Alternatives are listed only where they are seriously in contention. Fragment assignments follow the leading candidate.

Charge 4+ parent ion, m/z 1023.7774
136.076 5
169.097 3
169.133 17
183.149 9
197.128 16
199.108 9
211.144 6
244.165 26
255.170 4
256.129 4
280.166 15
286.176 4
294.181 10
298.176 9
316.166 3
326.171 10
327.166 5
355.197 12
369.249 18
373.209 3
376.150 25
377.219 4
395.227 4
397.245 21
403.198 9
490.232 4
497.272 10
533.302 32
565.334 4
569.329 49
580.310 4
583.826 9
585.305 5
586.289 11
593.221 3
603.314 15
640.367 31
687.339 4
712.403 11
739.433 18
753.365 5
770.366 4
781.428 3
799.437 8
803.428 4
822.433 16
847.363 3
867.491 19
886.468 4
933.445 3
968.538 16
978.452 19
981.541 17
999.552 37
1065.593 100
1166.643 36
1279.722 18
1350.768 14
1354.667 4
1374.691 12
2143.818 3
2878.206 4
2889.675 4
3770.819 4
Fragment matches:
- y2 +PK, 244.165
- y3 +E, 373.209
- y5 +PV, 569.329
- y6 +A, 640.367
- y7 +V, 739.433
- y9 +GA, 867.491
- y10 +T, 968.538
- y11 +P, 1065.593
- y11^2, 533.302
- y12 +T, 1166.643
- y12^2, 583.826
- y13 +I, 1279.722
- y14 +A, 1350.768
- b3 +LSP, 298.176
- b4 +V, 397.245
- b6 +PA, 565.334
- b7 +F, 712.403
- b8 +S, 799.437
- b9 +S, 886.468
- b10 +L, 999.552
- b13 +PYD, 1374.691
- y3-H2O, 355.197
- b3-H2O, 280.166
- b8-H2O, 781.428
- b10-H2O, 981.541
- a4, 369.249
- internal PA, 169.097
- internal PV-CO, 169.133
- internal LP-CO, 183.149
- internal PV, 197.128
- internal TP, 199.108
- internal LP, 211.144
- internal PTG, 256.129
- internal AIT, 286.176
- internal PVP, 294.181
- internal PAF, 316.166
- internal DPL, 326.171
- internal PTGA, 327.166
- internal PYD, 376.150
- internal PAFS, 403.198
- internal PAFSS, 490.232
- internal PTGAVA, 497.272
- internal PYDPL, 586.289
- internal PAFSSL, 603.314
- internal PYDPLT, 687.339
- imm Y, 136.076
Candidate sequences: {"LSPVPAFSSLPYDPLTTYFDNDTSIAITPTGAVAPVEPK": "98%"}
PTMs: none; Chemical formula: C189H287N41O60; Theoretical neutral mass: 4091.0667 Da; Precursor error: +3.4 ppm; Explained intensity: 88%; Cleavages seen: 19 of 38; Protein: Photosynthetic reaction center cytochrome c subunit (THSYN_31135, A0A2K8UIL7); Protein positions: 196-234; Species: Candidatus Thiodictyon; Observed mass: 4091.080 Da

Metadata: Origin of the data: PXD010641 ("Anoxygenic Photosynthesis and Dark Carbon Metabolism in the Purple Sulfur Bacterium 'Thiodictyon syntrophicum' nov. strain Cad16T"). Species: Candidatus Thiodictyon syntrophicum str. Cad16. Sample conditions: strain: Cad16T; genome: GCA_002813775.1; material: cells from in situ dialysis bag culture; medium: autotrophic Pfennig's medium II; setting: Lake Cadagno chemocline, in situ. The digesting enzyme was trypsin. The instrument in this experiment was Q Exactive; ions were fragmented by HCD.